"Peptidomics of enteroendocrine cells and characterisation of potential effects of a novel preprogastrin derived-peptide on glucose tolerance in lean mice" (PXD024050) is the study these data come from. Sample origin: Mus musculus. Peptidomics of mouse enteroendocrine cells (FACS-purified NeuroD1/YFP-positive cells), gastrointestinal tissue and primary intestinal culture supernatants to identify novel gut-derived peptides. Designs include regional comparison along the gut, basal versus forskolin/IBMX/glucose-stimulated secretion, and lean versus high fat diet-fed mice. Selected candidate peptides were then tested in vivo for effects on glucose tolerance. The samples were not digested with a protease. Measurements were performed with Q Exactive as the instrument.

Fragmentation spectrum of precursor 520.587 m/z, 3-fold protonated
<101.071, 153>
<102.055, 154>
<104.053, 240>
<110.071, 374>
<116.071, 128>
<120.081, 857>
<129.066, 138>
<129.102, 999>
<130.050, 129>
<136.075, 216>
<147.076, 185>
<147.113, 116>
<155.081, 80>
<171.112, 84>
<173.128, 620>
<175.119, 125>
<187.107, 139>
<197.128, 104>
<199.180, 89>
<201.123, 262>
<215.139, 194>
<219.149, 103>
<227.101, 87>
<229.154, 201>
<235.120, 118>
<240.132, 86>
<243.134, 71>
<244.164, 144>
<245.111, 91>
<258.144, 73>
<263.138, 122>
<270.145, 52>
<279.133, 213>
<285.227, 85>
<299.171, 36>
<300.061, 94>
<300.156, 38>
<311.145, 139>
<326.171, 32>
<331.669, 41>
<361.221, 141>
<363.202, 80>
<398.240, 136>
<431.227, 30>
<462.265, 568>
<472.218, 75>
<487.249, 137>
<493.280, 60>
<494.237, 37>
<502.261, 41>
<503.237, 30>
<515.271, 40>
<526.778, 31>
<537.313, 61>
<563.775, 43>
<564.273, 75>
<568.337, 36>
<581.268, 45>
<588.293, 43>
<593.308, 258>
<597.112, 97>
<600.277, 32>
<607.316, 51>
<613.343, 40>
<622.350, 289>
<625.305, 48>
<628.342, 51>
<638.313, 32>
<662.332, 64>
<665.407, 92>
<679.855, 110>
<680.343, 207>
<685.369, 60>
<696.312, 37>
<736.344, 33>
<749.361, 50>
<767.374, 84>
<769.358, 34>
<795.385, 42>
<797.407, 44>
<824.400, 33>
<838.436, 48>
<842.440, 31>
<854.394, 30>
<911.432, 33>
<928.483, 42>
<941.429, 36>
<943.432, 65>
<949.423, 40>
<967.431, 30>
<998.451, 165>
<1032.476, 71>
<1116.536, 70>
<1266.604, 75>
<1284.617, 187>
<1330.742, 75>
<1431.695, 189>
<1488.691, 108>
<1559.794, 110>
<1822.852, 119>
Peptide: AGFGTKGSSSSMTSRV - 0.99
PTMs: none
Formula: C63H106N20O24S
Monoisotopic mass: 1558.7410 Da
Neutral mass: 1558.739 Da
Order taken from the database: G4-T5, S14-V16
Assignments:
mz,ion
361.22,y3
462.27,y4
593.31,y5
680.34,y6
767.37,y7
854.39,y8
941.43,y9
998.45,y10
563.78,y11^2
1284.62,y13
1431.70,y14
1488.69,y15
129.07,b2
967.43,b11
600.28,b13^2
662.33,y6-H2O
331.67,y6-H2O^2
749.36,y7-H2O
1266.60,y13-H2O
736.34,y15-NH3^2
949.42,b11-H2O
101.07,a2
104.05,M immonium
120.08,F immonium